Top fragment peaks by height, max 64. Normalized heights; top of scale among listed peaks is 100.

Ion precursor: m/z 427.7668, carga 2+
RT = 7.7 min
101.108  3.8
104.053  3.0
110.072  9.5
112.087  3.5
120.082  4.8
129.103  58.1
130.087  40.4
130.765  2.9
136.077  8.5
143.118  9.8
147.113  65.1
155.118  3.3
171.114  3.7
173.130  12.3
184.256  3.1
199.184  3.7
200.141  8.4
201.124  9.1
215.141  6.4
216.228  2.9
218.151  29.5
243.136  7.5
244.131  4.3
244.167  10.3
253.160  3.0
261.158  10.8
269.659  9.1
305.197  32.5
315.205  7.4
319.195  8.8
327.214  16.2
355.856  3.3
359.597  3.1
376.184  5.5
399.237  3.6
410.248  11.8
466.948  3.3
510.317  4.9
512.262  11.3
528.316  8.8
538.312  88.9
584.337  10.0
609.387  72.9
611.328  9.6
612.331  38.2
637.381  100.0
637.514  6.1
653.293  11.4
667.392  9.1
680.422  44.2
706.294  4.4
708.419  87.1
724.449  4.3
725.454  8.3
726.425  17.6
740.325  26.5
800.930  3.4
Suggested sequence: GIRPNVAK
Probability correct: 0.98
Modifications: none
Theoretical neutral mass: 853.5134 Da
Intensity explained: 68%
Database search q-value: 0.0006
Precursor neutral mass: 853.519 Da
Marked peaks: 101.108 = imm K, 112.087 = imm R-NH3, 129.103 = y1-H2O, 130.087 = y1-NH3, 143.118 = a2, 147.113 = y1, 171.114 = b2, 200.141 = y2-H2O, 201.124 = y2-NH3, 218.151 = y2, 269.659 = b5++, 319.195 = b6++, 327.214 = b3, 510.317 = a5, 528.316 = y5, 538.312 = b5, 609.387 = a6, 637.381 = b6, 667.392 = y6-NH3, 680.422 = a7, 708.419 = b7

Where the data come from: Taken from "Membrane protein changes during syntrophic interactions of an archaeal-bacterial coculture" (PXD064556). The study covers Nitratidesulfovibrio vulgaris str. Hildenborough and Methanococcus maripaludis S2. The sample: material: whole cells; medium: CCMA medium, anaerobic, 37 °C; time: stationary phase. The protease used was trypsin. Data were collected with HCD fragmentation on Orbitrap Exploris 480.